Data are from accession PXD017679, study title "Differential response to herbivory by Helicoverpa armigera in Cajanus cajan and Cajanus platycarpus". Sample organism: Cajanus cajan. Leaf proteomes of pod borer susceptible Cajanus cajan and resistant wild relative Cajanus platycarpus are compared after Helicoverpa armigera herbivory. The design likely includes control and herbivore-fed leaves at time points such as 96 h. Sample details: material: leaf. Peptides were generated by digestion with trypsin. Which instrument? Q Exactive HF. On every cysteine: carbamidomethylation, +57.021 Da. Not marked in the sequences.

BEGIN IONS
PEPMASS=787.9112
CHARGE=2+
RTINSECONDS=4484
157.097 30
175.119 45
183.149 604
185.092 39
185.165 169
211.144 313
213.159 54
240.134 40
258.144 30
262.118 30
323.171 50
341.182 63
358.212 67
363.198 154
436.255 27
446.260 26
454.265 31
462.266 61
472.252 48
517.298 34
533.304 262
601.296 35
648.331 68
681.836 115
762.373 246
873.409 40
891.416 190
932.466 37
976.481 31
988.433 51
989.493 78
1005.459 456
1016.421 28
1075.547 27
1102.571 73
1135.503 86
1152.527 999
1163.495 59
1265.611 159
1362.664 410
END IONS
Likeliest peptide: VIPIFNENDAVSTR - 0.99
Mods: none
Error: -1.4 ppm
Explained intensity: 87%
Order not shown by the fragments: V1-I2, S12-T13
Fragment ions: 175.119 y1, 363.198 y3, 462.266 y4, 533.304 y5, 648.331 y6, 762.373 y7, 891.416 y8, 1005.459 y9, 1152.527 y10, 1265.611 y11, 1362.664 y12, 681.836 y12^2, 213.159 b2, 873.409 y8-H2O, 988.433 y9-NH3, 1135.503 y10-NH3, 185.165 a2, 183.149 internal-IP-CO, 211.144 internal-IP, 262.118 internal-FN, 358.212 internal-PIF, 472.252 internal-PIFN, 601.296 internal-PIFNE
Probable second peptide in the scan: GVTTIIGGGDSVAAVEK (2+, m/z 787.43): 157.097 b2, 258.144 b3, 446.260 y4, 517.298 y5, 932.466 y10, 989.493 y11, 1102.571 y12